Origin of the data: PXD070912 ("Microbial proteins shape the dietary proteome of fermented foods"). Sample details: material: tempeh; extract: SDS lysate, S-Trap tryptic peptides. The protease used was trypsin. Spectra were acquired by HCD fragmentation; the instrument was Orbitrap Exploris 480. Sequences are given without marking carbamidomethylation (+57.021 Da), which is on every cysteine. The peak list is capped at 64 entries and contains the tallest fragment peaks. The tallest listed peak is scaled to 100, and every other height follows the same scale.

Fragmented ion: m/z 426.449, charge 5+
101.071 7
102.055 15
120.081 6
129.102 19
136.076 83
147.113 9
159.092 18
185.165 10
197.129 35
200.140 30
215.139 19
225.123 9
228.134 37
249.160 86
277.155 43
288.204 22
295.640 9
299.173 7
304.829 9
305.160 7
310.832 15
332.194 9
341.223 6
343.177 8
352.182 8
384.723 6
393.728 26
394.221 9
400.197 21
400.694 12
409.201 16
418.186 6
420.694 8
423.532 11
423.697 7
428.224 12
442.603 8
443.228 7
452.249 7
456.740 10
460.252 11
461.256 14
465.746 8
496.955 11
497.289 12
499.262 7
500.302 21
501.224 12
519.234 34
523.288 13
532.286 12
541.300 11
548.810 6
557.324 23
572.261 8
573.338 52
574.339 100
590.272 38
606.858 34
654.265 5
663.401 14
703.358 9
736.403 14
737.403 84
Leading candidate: IPAGTTVYLVNPDKKKDLR, probability 0.90
Modifications: none
Chemical formula: C96H162N26O28
Calculated monoisotopic mass: 2127.2052 Da
Backbone bonds with an ion: 7 of 18
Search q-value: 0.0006
Observed mass: 2127.209 Da
Residues the ladder does not order: I1-T6, P12-D17, L18-R19
Labelled peaks: 288.204 (y_2), 500.302 (y_8++), 557.324 (y_9++), 606.858 (y_10++), 663.401 (y_11++), 442.603 (y_11+++), 496.955 (y_12+++), 541.300 (b_6), 548.810 (y_9-NH3++), 523.288 (b_6-H2O), 136.076 (immonium Y), 497.289 (y_12+++ M+1)